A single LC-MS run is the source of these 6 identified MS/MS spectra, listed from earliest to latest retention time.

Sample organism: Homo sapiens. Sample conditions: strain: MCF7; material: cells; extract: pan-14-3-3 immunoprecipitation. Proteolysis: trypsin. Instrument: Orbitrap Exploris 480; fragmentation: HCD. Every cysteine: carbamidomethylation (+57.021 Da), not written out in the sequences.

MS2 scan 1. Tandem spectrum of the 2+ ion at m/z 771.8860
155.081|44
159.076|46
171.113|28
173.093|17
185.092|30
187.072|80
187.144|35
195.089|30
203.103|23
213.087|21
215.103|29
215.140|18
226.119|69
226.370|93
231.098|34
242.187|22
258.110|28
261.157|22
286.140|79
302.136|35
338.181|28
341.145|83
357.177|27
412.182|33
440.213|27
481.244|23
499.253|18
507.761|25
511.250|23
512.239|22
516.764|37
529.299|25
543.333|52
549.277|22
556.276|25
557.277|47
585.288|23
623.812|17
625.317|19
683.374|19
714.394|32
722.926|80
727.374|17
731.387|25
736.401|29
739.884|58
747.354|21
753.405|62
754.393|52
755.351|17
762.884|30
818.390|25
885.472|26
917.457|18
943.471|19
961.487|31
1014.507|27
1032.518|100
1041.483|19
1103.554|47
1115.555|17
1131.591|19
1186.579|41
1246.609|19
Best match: HGLETQVM(+15.99)ELQNK (probable)
Formula: C64H107N19O23S
Explained intensity: 8%
Cleavages seen: 3 of 12
Protein: Cingulin (CGN, Q9P2M7)
Assigned peaks:
155.081|44 none
159.076|46 none
171.113|28 none
173.093|17 none
185.092|30 none
187.072|80 none
187.144|35 none
195.089|30 b2
203.103|23 none
213.087|21 none
215.103|29 none
215.140|18 none
226.119|69 none
226.370|93 none
231.098|34 none
242.187|22 none
258.110|28 none
261.157|22 y2
286.140|79 none
302.136|35 none
338.181|28 none
341.145|83 none
357.177|27 none
412.182|33 none
440.213|27 none
481.244|23 none
499.253|18 none
507.761|25 none
511.250|23 none
512.239|22 b9-H2O²⁺
516.764|37 none
529.299|25 none
543.333|52 none
549.277|22 none
556.276|25 none
557.277|47 none
585.288|23 none
623.812|17 none
625.317|19 none
683.374|19 none
714.394|32 none
722.926|80 none
727.374|17 none
731.387|25 none
736.401|29 none
739.884|58 precursor-CH4SO²⁺
747.354|21 none
753.405|62 none
754.393|52 none
755.351|17 none
762.884|30 precursor-H2O²⁺
818.390|25 none
885.472|26 none
917.457|18 none
943.471|19 none
961.487|31 none
1014.507|27 none
1032.518|100 none
1041.483|19 b9
1103.554|47 none
1115.555|17 none
1131.591|19 none
1186.579|41 none
1246.609|19 none

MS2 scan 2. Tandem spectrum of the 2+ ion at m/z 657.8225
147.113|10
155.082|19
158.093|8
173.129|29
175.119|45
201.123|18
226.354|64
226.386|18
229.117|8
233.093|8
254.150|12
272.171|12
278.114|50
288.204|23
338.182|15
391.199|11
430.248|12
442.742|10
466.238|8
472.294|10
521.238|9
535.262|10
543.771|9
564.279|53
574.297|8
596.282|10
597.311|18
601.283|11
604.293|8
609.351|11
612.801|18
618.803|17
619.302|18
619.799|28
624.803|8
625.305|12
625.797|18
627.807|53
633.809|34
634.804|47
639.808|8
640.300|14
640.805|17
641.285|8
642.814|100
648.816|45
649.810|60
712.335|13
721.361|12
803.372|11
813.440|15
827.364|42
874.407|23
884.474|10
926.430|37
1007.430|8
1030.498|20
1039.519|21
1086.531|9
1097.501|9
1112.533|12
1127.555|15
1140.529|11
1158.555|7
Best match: LDSDAGFHSLPR (probable)
Formula: C57H87N17O19
Explained intensity: 19%
Cleavages seen: 8 of 11
Protein: NHS-like protein 1 (NHSL1, Q5SYE7)
Assigned peaks:
147.113|10 none
155.082|19 none
158.093|8 y1-NH3
173.129|29 none
175.119|45 y1
201.123|18 a2
226.354|64 none
226.386|18 none
229.117|8 b2
233.093|8 none
254.150|12 none
272.171|12 y2
278.114|50 none
288.204|23 none
338.182|15 none
391.199|11 none
430.248|12 none
442.742|10 y8²⁺
466.238|8 none
472.294|10 y4
521.238|9 none
535.262|10 y10-NH3²⁺
543.771|9 y10²⁺
564.279|53 none
574.297|8 none
596.282|10 none
597.311|18 none
601.283|11 y11²⁺
604.293|8 none
609.351|11 y5
612.801|18 none
618.803|17 none
619.302|18 none
619.799|28 none
624.803|8 none
625.305|12 none
625.797|18 none
627.807|53 none
633.809|34 none
634.804|47 none
639.808|8 none
640.300|14 none
640.805|17 none
641.285|8 none
642.814|100 none
648.816|45 precursor-H2O²⁺
649.810|60 none
712.335|13 none
721.361|12 none
803.372|11 none
813.440|15 y7
827.364|42 none
874.407|23 none
884.474|10 y8
926.430|37 none
1007.430|8 none
1030.498|20 none
1039.519|21 none
1086.531|9 y10
1097.501|9 none
1112.533|12 a11
1127.555|15 none
1140.529|11 b11
1158.555|7 none
Likely also present: YNLVDDGHDLR (2+), giving b2 278.114, y2 288.204, b3 391.199, y5 597.311, y6 712.335, y7 827.364, y8 926.430, y9 1039.519

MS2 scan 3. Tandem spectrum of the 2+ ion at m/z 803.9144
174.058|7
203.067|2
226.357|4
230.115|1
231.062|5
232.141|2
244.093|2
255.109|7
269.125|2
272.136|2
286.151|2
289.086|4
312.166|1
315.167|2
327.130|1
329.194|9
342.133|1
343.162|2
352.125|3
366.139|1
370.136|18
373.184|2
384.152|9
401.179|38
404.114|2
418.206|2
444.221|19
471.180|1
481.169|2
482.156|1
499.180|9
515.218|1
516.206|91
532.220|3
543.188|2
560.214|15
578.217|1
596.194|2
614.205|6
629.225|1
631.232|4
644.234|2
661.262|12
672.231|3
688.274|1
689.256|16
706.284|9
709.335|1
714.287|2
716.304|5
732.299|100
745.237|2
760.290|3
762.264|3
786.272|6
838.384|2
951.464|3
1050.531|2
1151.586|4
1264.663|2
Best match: AGDVITVLEQHPDGR (probable)
Formula: C68H111N21O24
Explained intensity: 9%
Cleavages seen: 9 of 14
Protein: Caskin-2 (CASKIN2, Q8WXE0)
Assigned peaks:
174.058|7 none
203.067|2 none
226.357|4 none
230.115|1 none
231.062|5 none
232.141|2 y2
244.093|2 b3
255.109|7 none
269.125|2 none
272.136|2 none
286.151|2 none
289.086|4 none
312.166|1 none
315.167|2 a4
327.130|1 none
329.194|9 none
342.133|1 none
343.162|2 b4
352.125|3 none
366.139|1 none
370.136|18 none
373.184|2 none
384.152|9 none
401.179|38 none
404.114|2 none
418.206|2 none
444.221|19 y4
471.180|1 none
481.169|2 none
482.156|1 none
499.180|9 none
515.218|1 none
516.206|91 none
532.220|3 none
543.188|2 none
560.214|15 none
578.217|1 none
596.194|2 none
614.205|6 none
629.225|1 none
631.232|4 none
644.234|2 none
661.262|12 none
672.231|3 none
688.274|1 none
689.256|16 none
706.284|9 none
709.335|1 y6
714.287|2 none
716.304|5 none
732.299|100 none
745.237|2 none
760.290|3 none
762.264|3 none
786.272|6 none
838.384|2 y7
951.464|3 y8
1050.531|2 y9
1151.586|4 y10
1264.663|2 y11

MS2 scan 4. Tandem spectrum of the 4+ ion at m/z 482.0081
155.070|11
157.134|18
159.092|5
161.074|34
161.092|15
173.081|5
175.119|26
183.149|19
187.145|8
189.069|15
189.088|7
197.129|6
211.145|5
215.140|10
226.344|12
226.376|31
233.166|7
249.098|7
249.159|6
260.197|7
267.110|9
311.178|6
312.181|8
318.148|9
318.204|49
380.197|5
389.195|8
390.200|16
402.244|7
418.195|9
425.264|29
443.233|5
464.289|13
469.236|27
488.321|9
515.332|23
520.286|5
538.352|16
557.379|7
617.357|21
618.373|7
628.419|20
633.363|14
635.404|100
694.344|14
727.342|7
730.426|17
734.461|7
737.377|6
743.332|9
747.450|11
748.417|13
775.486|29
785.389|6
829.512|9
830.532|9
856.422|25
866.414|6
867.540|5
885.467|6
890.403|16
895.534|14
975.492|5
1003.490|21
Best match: GMLYLHEEAFVPILHR (probable)
Formula: C90H137N23O22S
Explained intensity: 34%
Cleavages seen: 7 of 15
Protein: Mitogen-activated protein kinase kinase kinase 21 (MAP3K21, Q5TCX8)
Assigned peaks:
155.070|11 none
157.134|18 none
159.092|5 none
161.074|34 a2
161.092|15 none
173.081|5 none
175.119|26 y1
183.149|19 none
187.145|8 none
189.069|15 b2
189.088|7 none
197.129|6 none
211.145|5 none
215.140|10 none
226.344|12 none
226.376|31 none
233.166|7 none
249.098|7 none
249.159|6 none
260.197|7 none
267.110|9 none
311.178|6 none
312.181|8 y2
318.148|9 none
318.204|49 y5²⁺
380.197|5 int. LHE
389.195|8 none
390.200|16 none
402.244|7 none
418.195|9 none
425.264|29 y3
443.233|5 none
464.289|13 none
469.236|27 none
488.321|9 none
515.332|23 none
520.286|5 none
538.352|16 y4
557.379|7 none
617.357|21 none
618.373|7 y5-NH3
628.419|20 none
633.363|14 none
635.404|100 y5
694.344|14 b12²⁺
727.342|7 none
730.426|17 none
734.461|7 y6
737.377|6 none
743.332|9 none
747.450|11 none
748.417|13 none
775.486|29 none
785.389|6 none
829.512|9 none
830.532|9 none
856.422|25 none
866.414|6 none
867.540|5 none
885.467|6 none
890.403|16 none
895.534|14 none
975.492|5 none
1003.490|21 none

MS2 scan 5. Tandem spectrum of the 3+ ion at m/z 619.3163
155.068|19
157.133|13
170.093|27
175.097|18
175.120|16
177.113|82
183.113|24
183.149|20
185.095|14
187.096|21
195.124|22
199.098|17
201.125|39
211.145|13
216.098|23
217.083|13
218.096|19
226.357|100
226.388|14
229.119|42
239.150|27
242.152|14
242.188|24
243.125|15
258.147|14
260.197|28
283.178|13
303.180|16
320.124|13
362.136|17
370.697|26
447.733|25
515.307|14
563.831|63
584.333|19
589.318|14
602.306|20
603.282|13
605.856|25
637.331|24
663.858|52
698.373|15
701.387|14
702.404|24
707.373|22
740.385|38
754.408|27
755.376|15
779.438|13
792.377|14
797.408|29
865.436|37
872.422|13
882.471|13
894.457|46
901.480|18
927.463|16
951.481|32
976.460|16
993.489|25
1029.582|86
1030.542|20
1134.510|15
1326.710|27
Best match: QVLCYQLGPGPGPWQR (probable)
Formula: C84H126N24O22S
Explained intensity: 15%
Cleavages seen: 7 of 15
Protein: Serine/threonine-protein kinase MRCK gamma (CDC42BPG, Q6DT37)
Assigned peaks:
155.068|19 none
157.133|13 none
170.093|27 none
175.097|18 none
175.120|16 y1
177.113|82 none
183.113|24 none
183.149|20 none
185.095|14 none
187.096|21 none
195.124|22 none
199.098|17 none
201.125|39 none
211.145|13 none
216.098|23 none
217.083|13 none
218.096|19 none
226.357|100 none
226.388|14 none
229.119|42 none
239.150|27 none
242.152|14 none
242.188|24 none
243.125|15 none
258.147|14 none
260.197|28 none
283.178|13 none
303.180|16 y2
320.124|13 none
362.136|17 none
370.697|26 y6²⁺
447.733|25 y8²⁺
515.307|14 none
563.831|63 none
584.333|19 none
589.318|14 none
602.306|20 none
603.282|13 none
605.856|25 none
637.331|24 none
663.858|52 none
698.373|15 none
701.387|14 none
702.404|24 none
707.373|22 none
740.385|38 y6
754.408|27 none
755.376|15 none
779.438|13 none
792.377|14 b6
797.408|29 y7
865.436|37 none
872.422|13 none
882.471|13 none
894.457|46 y8
901.480|18 none
927.463|16 none
951.481|32 y9
976.460|16 none
993.489|25 none
1029.582|86 none
1030.542|20 none
1134.510|15 none
1326.710|27 none

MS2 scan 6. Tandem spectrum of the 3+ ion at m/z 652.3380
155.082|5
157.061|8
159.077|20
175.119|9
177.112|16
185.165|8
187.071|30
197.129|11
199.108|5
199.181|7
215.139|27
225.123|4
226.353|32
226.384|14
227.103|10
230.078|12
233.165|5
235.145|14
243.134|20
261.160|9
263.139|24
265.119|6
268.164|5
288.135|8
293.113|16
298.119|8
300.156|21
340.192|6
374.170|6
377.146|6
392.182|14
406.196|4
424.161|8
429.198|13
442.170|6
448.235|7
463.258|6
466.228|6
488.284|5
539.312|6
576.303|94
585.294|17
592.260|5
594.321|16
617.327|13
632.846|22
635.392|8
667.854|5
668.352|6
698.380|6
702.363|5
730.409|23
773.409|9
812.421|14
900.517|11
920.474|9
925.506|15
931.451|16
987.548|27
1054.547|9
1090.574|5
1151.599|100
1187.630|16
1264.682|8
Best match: DALEYVIPELNIHCLR (confident)
Formula: C87H139N23O26S
Explained intensity: 60%
Cleavages seen: 13 of 15
Protein: Signal-induced proliferation-associated 1-like protein 3 (SIPA1L3, O60292)
Assigned peaks:
155.082|5 none
157.061|8 none
159.077|20 a2
175.119|9 y1
177.112|16 none
185.165|8 none
187.071|30 b2
197.129|11 none
199.108|5 int. PE-CO
199.181|7 none
215.139|27 int. LE-CO
225.123|4 int. LE-H2O
226.353|32 none
226.384|14 none
227.103|10 int. PE
230.078|12 none
233.165|5 none
235.145|14 int. YV-CO
243.134|20 int. LE
261.160|9 none
263.139|24 int. YV
265.119|6 int. EY-CO
268.164|5 none
288.135|8 none
293.113|16 int. EY
298.119|8 none
300.156|21 b3
340.192|6 none
374.170|6 int. EYV-H2O
377.146|6 none
392.182|14 int. EYV
406.196|4 int. LEY
424.161|8 none
429.198|13 b4
442.170|6 none
448.235|7 y3
463.258|6 y7²⁺
466.228|6 none
488.284|5 none
539.312|6 none
576.303|94 y9²⁺
585.294|17 y4
592.260|5 b5
594.321|16 none
617.327|13 none
632.846|22 y10²⁺
635.392|8 none
667.854|5 none
668.352|6 none
698.380|6 y5
702.363|5 none
730.409|23 none
773.409|9 none
812.421|14 y6
900.517|11 none
920.474|9 none
925.506|15 y7
931.451|16 none
987.548|27 none
1054.547|9 y8
1090.574|5 none
1151.599|100 y9
1187.630|16 none
1264.682|8 y10
Likely also present: EWSGLLEELAR (2+), giving y4 488.284, y5 617.327, y6 730.409, y8 900.517, y9 987.548